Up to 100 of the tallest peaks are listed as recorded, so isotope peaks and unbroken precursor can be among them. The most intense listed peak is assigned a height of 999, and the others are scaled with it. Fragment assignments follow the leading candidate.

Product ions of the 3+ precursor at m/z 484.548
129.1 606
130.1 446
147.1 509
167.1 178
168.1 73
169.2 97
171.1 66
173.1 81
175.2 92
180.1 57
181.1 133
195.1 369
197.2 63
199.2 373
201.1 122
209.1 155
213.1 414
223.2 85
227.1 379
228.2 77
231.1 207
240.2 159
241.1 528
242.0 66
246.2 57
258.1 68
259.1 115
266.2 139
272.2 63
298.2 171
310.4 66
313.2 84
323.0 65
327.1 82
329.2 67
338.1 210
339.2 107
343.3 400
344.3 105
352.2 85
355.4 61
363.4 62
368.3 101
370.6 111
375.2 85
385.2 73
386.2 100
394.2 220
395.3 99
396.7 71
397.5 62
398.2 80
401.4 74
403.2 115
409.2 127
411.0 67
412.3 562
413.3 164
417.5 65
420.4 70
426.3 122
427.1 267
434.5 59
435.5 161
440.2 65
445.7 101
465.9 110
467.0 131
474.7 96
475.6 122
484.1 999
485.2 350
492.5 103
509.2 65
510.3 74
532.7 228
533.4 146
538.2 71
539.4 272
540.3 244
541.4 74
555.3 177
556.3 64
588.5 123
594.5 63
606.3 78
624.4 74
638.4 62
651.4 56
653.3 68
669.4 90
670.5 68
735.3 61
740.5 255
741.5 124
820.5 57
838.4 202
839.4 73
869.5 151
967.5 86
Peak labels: 129.1 [y1-H2O], 147.1 [y1], 231.1 [a2], 241.1 [b2-H2O], 246.2 [y2], 259.1 [b2], 343.3 [y3 or b6++], 412.3 [y4-H3PO4], 413.3 [y4-H3PO4 M+1], 510.3 [y4], 532.7 [y9++], 638.4 [y5], 838.4 [y7], 839.4 [y7 M+1], 967.5 [y8]
Candidate: EEEPEAEKS[Phospho]PVK [high, 99%]
Modifications: phosphorylation on S9 | Elemental formula: C58H95N14O27P | Calculated mass: 1450.6229 Da | Matched intensity: 25% | From protein: Neurofilament medium polypeptide (Nefm, P08553) | Measured neutral mass: 1450.622 Da | Order not shown by the fragments: A6-E7, S9-P10

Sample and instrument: The sample is from Mus musculus. Instrument = Orbitrap Fusion Lumos. Fragment masses are of low resolution, good to about 0.5 m/z.